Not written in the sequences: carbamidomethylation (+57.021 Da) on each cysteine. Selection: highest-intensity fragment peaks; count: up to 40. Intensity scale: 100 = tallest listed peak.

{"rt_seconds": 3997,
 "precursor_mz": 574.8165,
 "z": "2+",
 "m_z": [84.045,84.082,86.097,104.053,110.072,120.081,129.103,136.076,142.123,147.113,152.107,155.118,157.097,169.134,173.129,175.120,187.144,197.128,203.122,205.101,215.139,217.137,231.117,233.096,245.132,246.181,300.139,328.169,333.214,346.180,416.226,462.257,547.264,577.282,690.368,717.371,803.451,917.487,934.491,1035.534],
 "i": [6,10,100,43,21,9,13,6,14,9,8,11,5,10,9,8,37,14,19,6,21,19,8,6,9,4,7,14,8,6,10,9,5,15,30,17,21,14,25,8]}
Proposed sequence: LTMLIDESVK - 99%
Modified residues: none; Elemental formula: C50H89N11O17S; Monoisotopic mass: 1147.6159 Da; Precursor mass error: +2.2 ppm; Intensity explained: 70%; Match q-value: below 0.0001; From protein: Mammalian cell entry related domain protein (Pden_2692, A1B5I5); Position in protein: 306-315; Stretches of unproven order: none
Matched peaks: y1 at 147.113, y2 at 246.181, y3 at 333.214, y4 at 462.257, y5 at 577.282, y6 at 690.368, y7 at 803.451, y8 at 934.491, y9 at 1035.534, b2 at 215.139, b3 at 346.180, y1-H2O at 129.103, b2-H2O at 197.128, b3-H2O at 328.169, a2 at 187.144, TM-CO internal at 205.101, ML-CO internal at 217.137, TM internal at 233.096, ML internal at 245.132, immonium E-H2O at 84.045, immonium K-NH3 at 84.082, immonium L/I at 86.097, immonium M at 104.053

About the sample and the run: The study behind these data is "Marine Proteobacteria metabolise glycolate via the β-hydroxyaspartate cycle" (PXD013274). The sample under study is from Paracoccus denitrificans PD1222. The protein sample was treated with trypsin for digestion. Measurements were performed with Q Exactive as the instrument.